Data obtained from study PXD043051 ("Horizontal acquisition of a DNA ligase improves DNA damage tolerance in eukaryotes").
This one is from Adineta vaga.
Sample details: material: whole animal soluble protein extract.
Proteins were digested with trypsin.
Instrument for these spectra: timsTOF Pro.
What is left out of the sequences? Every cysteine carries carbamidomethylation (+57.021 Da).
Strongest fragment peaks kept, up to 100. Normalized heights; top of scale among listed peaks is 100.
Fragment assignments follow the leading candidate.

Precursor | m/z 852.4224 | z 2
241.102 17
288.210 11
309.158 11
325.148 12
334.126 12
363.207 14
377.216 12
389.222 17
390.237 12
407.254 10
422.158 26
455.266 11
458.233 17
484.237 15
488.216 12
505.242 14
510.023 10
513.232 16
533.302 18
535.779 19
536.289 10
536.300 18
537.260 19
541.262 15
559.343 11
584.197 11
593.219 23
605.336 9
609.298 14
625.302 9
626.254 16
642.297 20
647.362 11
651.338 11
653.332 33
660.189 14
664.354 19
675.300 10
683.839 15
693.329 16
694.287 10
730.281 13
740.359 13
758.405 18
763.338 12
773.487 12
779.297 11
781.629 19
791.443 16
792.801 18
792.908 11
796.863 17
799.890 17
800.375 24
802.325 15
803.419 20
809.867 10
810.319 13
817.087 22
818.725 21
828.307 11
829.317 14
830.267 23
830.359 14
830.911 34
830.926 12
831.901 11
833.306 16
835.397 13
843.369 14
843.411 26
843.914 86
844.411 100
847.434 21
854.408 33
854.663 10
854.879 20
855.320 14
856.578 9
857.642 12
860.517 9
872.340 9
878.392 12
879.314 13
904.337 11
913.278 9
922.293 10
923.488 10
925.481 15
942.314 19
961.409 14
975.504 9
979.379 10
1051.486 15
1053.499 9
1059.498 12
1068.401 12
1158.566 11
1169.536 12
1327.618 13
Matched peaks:
| m/z | ion |
|---|---|
| 377.216 | y3 |
| 407.254 | b3 |
| 536.289 | b4 |
| 647.362 | b5-NH3 |
| 653.332 | y5 |
| 843.411 | p-H2O²⁺ |
| 843.914 | p-NH3²⁺ |
| 844.411 | p-NH3²⁺ isotope |
| 1327.618 | b10 |
Suggested sequence: RIHEKEEEFETTR (prob. 90%)
PTMs: none
Chemical formula: C72H114N22O26
Calculated monoisotopic mass: 1702.8275 Da
Mass error: +1.6 ppm
Explained intensity: 19%
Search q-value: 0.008
Residues whose order the peaks leave open: R1-H3, K5-E8, F9-E10, T11-R13